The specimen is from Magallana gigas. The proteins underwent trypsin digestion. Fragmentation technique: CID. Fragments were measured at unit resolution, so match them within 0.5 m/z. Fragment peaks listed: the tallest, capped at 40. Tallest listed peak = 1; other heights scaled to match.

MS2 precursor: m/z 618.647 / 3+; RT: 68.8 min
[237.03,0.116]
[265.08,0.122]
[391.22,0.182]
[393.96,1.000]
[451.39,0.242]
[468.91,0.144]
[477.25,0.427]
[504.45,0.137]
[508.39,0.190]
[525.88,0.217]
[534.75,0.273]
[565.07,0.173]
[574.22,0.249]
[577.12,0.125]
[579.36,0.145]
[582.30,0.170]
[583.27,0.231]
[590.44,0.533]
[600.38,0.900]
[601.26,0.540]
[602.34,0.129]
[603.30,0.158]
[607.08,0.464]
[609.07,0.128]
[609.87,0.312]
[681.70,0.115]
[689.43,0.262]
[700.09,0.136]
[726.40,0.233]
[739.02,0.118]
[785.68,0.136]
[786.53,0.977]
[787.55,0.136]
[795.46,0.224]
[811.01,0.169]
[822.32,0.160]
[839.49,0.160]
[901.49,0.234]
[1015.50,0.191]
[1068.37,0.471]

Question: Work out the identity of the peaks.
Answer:
b2: 265.08
y7++: 393.96
y8++: 451.39
y4: 477.25
y9++: 508.39
b9-H2O++: 525.88
b9++: 534.75
y10++: 565.07
b5: 579.36
b10++: 583.27
y5: 590.44
y6: 689.43
b6: 726.40
y13++: 739.02
y7: 786.53
y7 iso1: 787.55
y14++: 795.46
b14++: 811.01
b7: 839.49
y8: 901.49
y9: 1015.50

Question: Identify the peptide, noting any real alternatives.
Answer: TYLNSFLNDPVINESK, 0.99

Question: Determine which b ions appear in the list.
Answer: b2, b5, b6, b7, b9, b10 and b14.

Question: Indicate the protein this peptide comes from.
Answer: Mitochondrial import receptor subunit TOM70 (CGI_10009693, K1R9P5), residues 236 to 251 (shared; other genes: 2).

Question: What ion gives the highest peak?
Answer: The ion at m/z 393.96 is y7++, corresponding to the last 7 residues (PVINESK), charge 2+.